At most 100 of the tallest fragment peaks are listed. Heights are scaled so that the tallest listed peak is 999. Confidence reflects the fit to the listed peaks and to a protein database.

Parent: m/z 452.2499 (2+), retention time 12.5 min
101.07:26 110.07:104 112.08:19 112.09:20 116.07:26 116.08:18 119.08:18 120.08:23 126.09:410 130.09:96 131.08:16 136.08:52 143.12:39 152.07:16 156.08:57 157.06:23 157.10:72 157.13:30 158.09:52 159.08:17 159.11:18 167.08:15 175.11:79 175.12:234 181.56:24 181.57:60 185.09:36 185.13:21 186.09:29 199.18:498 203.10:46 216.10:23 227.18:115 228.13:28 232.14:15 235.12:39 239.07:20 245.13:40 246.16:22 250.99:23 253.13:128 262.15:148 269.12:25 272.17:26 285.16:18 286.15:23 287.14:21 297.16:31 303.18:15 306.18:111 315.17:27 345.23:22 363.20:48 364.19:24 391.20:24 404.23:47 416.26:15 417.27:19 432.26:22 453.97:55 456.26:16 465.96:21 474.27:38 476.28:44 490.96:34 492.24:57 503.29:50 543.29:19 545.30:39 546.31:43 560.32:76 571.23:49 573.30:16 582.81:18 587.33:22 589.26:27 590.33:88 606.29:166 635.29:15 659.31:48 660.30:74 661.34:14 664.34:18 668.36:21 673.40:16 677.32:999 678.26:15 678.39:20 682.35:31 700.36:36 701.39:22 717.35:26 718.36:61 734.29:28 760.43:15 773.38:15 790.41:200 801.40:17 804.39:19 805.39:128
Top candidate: IIANTESR [0.99]
Theoretical neutral mass: 902.4821 Da; Precursor error: +3.4 ppm; Bonds covered: 7 of 7; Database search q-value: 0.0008; Protein match: Cell morphogenesis protein PAG1 (TAO3, P40468); Taxon: Saccharomyces cerevisiae; Observed mass: 902.485 Da; Residues the ladder does not order: none
Peak assignments: 175.12 y1, 262.15 y2, 391.20 y3, 492.24 y4, 606.29 y5, 677.32 y6, 790.41 y7, 227.18 b2, 158.09 y1-NH3, 245.13 y2-NH3, 589.26 y5-NH3, 659.31 y6-H2O, 660.30 y6-NH3, 773.38 y7-NH3, 199.18 a2, 157.13 internal IA-CO, 185.13 internal IA, 186.09 internal AN, 216.10 internal NT, 269.12 internal ANT-H2O, 287.14 internal ANT, 112.09 R-NH3 immonium

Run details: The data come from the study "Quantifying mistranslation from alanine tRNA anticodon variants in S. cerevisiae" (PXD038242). The analysed material came from Saccharomyces cerevisiae. Conditions of this sample: material: cells; medium: medium lacking leucine and uracil. Cleaved with trypsin. Spectra were recorded on Orbitrap Eclipse using HCD fragmentation.